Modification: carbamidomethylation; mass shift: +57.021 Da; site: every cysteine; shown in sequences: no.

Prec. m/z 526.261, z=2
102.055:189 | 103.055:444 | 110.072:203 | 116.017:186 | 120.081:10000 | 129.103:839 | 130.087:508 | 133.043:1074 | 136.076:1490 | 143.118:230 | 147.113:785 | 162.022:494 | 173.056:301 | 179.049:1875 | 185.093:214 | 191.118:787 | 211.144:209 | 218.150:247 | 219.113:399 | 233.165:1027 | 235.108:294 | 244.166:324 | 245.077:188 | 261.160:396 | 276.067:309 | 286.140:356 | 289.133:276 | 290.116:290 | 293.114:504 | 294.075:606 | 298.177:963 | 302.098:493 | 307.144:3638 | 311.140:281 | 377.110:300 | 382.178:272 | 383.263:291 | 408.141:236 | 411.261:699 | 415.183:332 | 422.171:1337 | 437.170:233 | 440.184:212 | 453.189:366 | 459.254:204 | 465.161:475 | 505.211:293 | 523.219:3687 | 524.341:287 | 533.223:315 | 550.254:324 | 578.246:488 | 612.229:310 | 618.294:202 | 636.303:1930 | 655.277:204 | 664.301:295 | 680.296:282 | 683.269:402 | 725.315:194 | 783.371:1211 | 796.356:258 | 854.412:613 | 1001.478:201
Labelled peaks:
m/z 179.049: y1
m/z 294.075: y2
m/z 185.093: b2
m/z 298.177: b3
m/z 411.261: b4
m/z 524.341: b5
m/z 276.067: y2-H2O
m/z 383.263: a4
m/z 120.081: imm(F)
m/z 133.043: imm(C(cam))
Candidate: SPLIIFSDC
Confidence in the match: 85%
Chemical formula: C47H74N10O15S
Intensity explained: 35%
Bonds covered: 6 of 8
Precursor neutral mass: 1050.507 Da
Residues whose order the peaks leave open: S1-P2, F6-S7

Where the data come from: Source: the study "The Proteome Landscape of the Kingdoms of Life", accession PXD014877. Conditions of this sample: organism: Gallus gallus; fraction: high-pH fraction 7. The proteins had been digested by trypsin. Acquisition: HCD on Q Exactive.